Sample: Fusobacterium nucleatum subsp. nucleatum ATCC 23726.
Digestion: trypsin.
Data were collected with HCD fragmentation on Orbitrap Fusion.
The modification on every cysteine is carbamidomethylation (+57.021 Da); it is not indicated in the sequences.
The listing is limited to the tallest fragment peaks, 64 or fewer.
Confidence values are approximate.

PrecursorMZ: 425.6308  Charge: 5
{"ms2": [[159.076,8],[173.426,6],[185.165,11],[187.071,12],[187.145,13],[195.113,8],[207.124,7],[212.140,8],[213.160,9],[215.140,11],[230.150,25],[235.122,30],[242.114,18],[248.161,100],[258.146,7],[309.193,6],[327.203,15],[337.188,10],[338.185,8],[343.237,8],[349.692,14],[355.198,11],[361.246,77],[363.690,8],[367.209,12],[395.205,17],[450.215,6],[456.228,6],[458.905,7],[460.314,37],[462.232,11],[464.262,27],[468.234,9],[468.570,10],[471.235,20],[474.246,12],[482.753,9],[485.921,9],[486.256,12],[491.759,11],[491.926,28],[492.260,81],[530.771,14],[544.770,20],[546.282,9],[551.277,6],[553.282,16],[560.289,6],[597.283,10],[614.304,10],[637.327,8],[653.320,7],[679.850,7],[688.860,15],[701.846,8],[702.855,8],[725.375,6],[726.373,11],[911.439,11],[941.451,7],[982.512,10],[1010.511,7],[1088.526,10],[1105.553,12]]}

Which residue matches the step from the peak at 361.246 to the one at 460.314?
Difference 99.068, in line with valine (V) (residue mass 99.068).

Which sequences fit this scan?
PGSIHPHTNFKGEVYVLTK - 0.99

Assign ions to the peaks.
248.161 [y2] | 361.246 [y3] | 460.314 [y4] | 242.114 [b3] | 355.198 [b4] | 492.260 [b5] | 726.373 [b7] | 363.690 [b7^2] | 941.451 [b9] | 471.235 [b9^2] | 1088.526 [b10] | 544.770 [b10^2] | 637.327 [b12^2] | 701.846 [b13^2] | 468.234 [b13^3] | 230.150 [y2-H2O] | 343.237 [y3-H2O] | 337.188 [b4-H2O] | 474.246 [b5-H2O] | 462.232 [b9-H2O^2] | 327.203 [a4] | 464.262 [a5] | 159.076 [int GE-CO] | 185.165 [int VL-CO] | 187.071 [int GE] | 187.145 [int LT-CO] | 213.160 [int VL] | 215.140 [int LT] | 258.146 [int GSI] | 338.185 [int SIH] | 395.205 [int GSIH] | 597.283 [int PHTNF] | 725.375 [int PHTNFK] | 468.570 [b13^3 isotope]

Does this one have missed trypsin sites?
Missed after K11; count 1.

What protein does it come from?
Elongation factor Tu (tuf, Q8R603), residues 296 to 314.